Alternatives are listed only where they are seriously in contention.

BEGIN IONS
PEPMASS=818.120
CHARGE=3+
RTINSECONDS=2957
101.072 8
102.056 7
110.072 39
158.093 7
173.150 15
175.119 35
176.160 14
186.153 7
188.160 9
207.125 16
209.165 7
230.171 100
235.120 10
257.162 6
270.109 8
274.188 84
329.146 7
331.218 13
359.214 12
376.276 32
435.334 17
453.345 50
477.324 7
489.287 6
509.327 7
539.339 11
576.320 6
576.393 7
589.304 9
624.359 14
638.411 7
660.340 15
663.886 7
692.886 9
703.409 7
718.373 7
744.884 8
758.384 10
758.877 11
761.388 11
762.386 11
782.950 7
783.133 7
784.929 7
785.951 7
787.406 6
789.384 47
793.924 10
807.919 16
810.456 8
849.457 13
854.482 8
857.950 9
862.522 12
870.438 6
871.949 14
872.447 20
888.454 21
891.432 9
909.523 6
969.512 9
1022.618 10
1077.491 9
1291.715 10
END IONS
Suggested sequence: (+229.16)-ETEAEVPPK(+229.16)EEVIPGDVR
Estimated confidence: 99%
Mods: a TMT 6/10/11-plex tag on the N-terminus and a TMT 6/10/11-plex tag on K9
Theoretical neutral mass: 2451.3263 Da
Backbone bonds with an ion: 9 of 17
Organism: Mus musculus
Residues the ladder does not order: T2-E3, P7-E10, V12-D16
Marked peaks: 175.119 y1, 274.188 y2, 782.950 y12++, 359.214 b1, 589.304 b3, 660.340 b4, 789.384 b5, 888.454 b6, 784.929 b10++, 849.457 b11++, 158.093 y1-NH3, 257.162 y2-NH3, 870.438 b6-H2O, 331.218 a1, 761.388 a5, 270.109 int. PGD, 810.456 int. PPK(+229.16)EE, 909.523 int. PPK(+229.16)EEV, 102.056 E immonium, 230.171 tag ion

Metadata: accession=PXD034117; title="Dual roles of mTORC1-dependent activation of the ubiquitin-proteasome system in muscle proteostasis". Sample species: Mus musculus. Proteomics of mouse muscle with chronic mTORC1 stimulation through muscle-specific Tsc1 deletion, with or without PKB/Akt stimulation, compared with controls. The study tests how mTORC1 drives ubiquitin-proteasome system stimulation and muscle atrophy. Conditions of this sample: material: skeletal muscle. The enzyme used for digestion was trypsin. The instrument used was Q Exactive HF.